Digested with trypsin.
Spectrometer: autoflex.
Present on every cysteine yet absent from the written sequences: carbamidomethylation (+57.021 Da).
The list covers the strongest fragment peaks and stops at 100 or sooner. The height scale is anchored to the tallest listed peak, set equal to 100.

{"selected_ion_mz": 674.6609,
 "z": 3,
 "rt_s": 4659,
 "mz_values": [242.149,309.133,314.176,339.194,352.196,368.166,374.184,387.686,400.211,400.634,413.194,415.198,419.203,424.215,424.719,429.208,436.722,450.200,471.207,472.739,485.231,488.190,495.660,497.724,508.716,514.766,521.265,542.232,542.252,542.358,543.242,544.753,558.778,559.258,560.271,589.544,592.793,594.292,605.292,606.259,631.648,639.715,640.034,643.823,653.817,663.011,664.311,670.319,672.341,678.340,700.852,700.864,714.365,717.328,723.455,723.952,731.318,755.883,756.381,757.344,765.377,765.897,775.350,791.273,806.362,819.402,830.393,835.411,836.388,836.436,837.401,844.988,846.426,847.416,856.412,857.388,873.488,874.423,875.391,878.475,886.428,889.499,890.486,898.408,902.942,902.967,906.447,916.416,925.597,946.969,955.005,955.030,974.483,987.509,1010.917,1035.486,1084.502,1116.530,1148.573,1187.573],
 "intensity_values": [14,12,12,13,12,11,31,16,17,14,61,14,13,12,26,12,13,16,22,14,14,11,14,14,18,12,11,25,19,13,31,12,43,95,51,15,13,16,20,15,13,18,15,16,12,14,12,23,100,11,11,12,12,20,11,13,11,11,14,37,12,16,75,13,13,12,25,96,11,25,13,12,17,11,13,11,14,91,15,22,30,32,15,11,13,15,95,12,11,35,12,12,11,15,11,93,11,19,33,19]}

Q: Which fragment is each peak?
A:
m/z 559.258: y4+
m/z 672.341: y5+
m/z 835.411: y6+
m/z 906.447: y7+
m/z 1035.486: y8+
m/z 1148.573: y9+
m/z 413.194: b3+
m/z 560.271: b4+
m/z 775.350: b6+
m/z 874.423: b7+
m/z 987.509: b8+
m/z 1116.530: b9+
m/z 558.778: b9++
m/z 1187.573: b10+
m/z 594.292: b10++
m/z 542.232: y4-NH3+
m/z 542.252: b4-H2O+
m/z 543.242: b4-NH3+
m/z 757.344: b6-H2O+
m/z 856.412: b7-H2O+
m/z 857.388: b7-NH3+
m/z 429.208: b7-NH3++
m/z 846.426: a7+
m/z 242.149: IQ internal

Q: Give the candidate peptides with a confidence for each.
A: FQHFNTVLEAYIQQHF (99%)

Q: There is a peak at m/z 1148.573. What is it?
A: The m/z 1148.573 peak is y9+, meaning the last 9 residues (LEAYIQQHF), charge 1+.